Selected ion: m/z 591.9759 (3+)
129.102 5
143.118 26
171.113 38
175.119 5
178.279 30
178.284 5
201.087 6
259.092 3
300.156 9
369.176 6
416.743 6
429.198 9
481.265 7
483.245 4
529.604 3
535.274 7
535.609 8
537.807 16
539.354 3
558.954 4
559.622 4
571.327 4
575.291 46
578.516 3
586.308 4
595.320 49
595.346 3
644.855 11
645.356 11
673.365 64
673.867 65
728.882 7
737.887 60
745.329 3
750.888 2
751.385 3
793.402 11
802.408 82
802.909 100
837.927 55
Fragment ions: 143.12 -> a2, 171.11 -> b2, 175.12 -> y1, 201.09 -> int AE, 259.09 -> int EE, 300.16 -> b3, 416.74 -> y7++, 429.20 -> b4, 481.27 -> y8++, 535.27 -> y14+++, 535.61 -> y14+++ 13C, 537.81 -> y9++, 558.95 -> y15+++, 595.32 -> y10++, 644.86 -> y11++, 645.36 -> y11++ 13C, 673.37 -> y12++, 673.87 -> y12++ 13C, 728.88 -> y13-H2O++, 737.89 -> y13++, 793.40 -> y14-H2O++, 802.41 -> y14++, 802.91 -> y14++ 13C, 837.93 -> y15++
Candidate: VAEEGVDLEYGARPLR (confidence 99%)
PTMs: none
Precursor error: +0.1 ppm
Backbone bonds with an ion: 10 of 15
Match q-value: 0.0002
Source protein: Negative regulator of genetic competence ClpC/MecB (clpC, P37571)
Position in protein: 751-766
Taxon: Bacillus subtilis
Neutral mass: 1772.906 Da

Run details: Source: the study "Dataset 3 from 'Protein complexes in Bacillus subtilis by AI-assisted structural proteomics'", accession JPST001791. The biological source of the sample is Bacillus subtilis subsp. subtilis str. 168. Recorded for this sample: strain: 168; material: cells, soluble proteome; treatment: in-cell crosslinking with DSSO; extract: crosslinked peptides enriched by cation exchange and size exclusion chromatography. Proteolytic enzyme: trypsin. The experiment used Orbitrap Fusion Lumos as its mass spectrometer.